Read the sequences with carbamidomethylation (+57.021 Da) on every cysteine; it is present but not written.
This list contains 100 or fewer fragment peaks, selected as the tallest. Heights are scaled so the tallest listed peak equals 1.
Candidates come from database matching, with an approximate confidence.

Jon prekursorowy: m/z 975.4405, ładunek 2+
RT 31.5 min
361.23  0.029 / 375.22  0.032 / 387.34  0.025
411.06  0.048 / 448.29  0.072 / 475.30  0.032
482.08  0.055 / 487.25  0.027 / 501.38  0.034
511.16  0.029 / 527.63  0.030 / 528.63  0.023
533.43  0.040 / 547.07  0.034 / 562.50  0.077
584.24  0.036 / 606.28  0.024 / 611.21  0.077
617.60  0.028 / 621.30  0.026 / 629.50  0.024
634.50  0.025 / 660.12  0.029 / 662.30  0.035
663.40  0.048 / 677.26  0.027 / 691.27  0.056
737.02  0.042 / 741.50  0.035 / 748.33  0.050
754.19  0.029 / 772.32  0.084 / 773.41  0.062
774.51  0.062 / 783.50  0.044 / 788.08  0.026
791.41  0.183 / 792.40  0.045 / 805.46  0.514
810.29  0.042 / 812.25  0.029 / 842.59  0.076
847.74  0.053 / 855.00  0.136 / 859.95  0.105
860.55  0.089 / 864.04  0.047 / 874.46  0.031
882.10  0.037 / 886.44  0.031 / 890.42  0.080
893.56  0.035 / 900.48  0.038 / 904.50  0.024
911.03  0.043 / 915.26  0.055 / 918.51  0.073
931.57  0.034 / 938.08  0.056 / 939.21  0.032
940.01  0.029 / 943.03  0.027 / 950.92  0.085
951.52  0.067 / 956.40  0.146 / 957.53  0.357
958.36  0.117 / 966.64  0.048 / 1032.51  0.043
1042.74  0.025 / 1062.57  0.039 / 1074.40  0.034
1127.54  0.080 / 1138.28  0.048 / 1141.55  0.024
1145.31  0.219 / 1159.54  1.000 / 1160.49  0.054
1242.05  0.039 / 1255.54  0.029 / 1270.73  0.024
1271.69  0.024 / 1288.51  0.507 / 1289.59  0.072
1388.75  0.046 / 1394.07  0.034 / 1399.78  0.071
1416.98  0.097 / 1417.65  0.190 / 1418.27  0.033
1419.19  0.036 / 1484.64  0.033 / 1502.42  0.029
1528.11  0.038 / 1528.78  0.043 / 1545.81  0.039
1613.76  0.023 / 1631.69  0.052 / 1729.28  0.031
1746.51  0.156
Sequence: no reliable match

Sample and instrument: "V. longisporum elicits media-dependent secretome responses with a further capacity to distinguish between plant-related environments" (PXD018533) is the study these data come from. Organism of origin: Verticillium longisporum. Experimental condition: strain: Vl43; material: culture supernatant (exoproteome); medium: simulated xylem medium; time: 4 days in test medium after 4 days pre-culture. The proteins were cleaved with trypsin. Precursors were fragmented using CID; instrument: LTQ Orbitrap Velos. Fragment masses are of low resolution, good to about 0.5 m/z.